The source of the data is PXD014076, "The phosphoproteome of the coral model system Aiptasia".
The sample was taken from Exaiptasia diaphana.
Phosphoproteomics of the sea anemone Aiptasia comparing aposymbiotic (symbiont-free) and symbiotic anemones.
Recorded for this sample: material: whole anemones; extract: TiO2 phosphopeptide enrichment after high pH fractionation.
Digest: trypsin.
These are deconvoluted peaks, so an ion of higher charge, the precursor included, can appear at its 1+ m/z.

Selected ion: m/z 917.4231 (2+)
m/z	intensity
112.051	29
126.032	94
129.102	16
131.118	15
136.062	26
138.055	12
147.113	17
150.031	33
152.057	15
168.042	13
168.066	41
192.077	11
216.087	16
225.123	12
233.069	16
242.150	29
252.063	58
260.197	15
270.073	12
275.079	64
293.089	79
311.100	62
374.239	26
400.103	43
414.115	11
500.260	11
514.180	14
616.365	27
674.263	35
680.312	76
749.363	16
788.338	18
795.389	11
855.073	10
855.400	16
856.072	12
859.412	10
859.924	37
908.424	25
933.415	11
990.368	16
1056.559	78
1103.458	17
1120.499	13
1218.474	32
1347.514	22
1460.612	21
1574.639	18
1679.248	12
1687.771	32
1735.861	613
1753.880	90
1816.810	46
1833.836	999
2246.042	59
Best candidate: RGPGNES(ph)PDLDEINIK (prob. 99%)
PTMs: phosphorylation on S7
Calculated mass: 1832.8306 Da
Precursor mass error: +0.6 ppm
Share of listed intensity explained: 46%
Cleavages seen: 8 of 15
From protein: RNA helicase (A0A913XL76)
Assigned peaks: y1 at 147.113; y2 at 260.197; y3 at 374.239; y5 at 616.365; y9 at 1056.559; b9 at 990.368; b10 at 1103.458; b11 at 1218.474; b12 at 1347.514; b12++ at 674.263; b13 at 1460.612; b14 at 1574.639; y1-H2O at 129.102; b7-H3PO4 at 680.312; b11-H3PO4 at 1120.499; b15-H3PO4++ at 795.389; precursor-H2O++ at 908.424; precursor at 1833.836